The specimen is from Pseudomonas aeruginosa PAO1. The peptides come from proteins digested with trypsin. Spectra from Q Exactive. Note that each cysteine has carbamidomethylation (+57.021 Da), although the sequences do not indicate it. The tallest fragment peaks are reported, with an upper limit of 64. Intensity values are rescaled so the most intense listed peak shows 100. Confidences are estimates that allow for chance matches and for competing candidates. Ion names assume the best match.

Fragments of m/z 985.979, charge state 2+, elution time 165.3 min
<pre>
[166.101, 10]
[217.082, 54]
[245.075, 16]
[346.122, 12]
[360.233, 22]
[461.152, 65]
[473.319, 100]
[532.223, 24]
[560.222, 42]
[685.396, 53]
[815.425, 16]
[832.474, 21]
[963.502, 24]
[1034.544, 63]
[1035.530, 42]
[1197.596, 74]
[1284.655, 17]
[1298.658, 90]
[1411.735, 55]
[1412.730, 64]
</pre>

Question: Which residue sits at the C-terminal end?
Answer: Residue: lysine (K).

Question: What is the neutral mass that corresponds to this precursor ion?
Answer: Multiplying (m/z − 1.00728) by 2 gives a neutral mass of 1969.943 Da.

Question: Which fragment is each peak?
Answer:
* 217.08 = b(2)
* 245.08 = ED internal
* 346.12 = b(3)
* 360.23 = y(3)
* 461.15 = b(4)
* 473.32 = y(4)
* 532.22 = a(5)
* 560.22 = b(5)
* 685.40 = y(6)
* 815.43 = y(7)-NH3
* 832.47 = y(7)
* 963.50 = y(8)
* 1034.54 = y(9)
* 1197.60 = y(10)
* 1298.66 = y(11)
* 1411.74 = y(12)
* 1412.73 = y(12) isotope

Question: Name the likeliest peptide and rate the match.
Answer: SEEDVLTYAMFPDIGRK
Confidence in the match: high, 99%
Other possibilities: none in contention

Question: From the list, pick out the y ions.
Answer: y3, y4, y6, y7, y8, y9, y10, y11 and y12.

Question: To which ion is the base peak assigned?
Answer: That peak, m/z 473.319, is y(4): the last 4 residues (IGRK), charge 1+.

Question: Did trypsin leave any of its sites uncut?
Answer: After R16; 1 in total.

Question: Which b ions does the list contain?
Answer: b2, b3, b4 and b5.